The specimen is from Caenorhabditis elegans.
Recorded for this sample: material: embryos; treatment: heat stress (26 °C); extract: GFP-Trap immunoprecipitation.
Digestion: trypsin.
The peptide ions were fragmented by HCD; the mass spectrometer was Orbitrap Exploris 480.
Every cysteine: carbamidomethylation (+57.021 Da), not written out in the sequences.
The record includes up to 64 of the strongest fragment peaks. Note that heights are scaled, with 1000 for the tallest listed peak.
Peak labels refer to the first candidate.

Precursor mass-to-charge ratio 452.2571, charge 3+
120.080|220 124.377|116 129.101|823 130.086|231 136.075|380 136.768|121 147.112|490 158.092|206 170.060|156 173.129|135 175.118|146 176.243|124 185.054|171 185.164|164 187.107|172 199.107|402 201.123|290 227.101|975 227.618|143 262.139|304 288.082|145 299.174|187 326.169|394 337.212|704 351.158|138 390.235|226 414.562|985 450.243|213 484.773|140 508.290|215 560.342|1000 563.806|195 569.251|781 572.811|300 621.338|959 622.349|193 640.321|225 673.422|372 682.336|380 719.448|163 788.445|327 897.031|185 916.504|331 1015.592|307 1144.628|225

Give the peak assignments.
147.112: y1 +K; 262.139: y2 +D; 390.235: y3 +K; 560.342: y5 +GL; 673.422: y6 +L; 337.212: y6++; 788.445: y7 +D; 916.504: y8 +Q; 1015.592: y9 +V; 508.290: y9++; 1144.628: y10 +E; 572.811: y10++; 621.338: y11++ +P; 414.562: y11+++; 682.336: b6; 129.101: y1-H2O; 130.086: y1-NH3; 187.107: y3-NH3++; 450.243: y8-NH3++; 563.806: y10-H2O++; 199.107: int(PE-CO); 227.101: int(PE); 326.169: int(PEV); 569.251: int(PEVQD)

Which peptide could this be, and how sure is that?
IPEVQDLGLKDK
Confidence: secure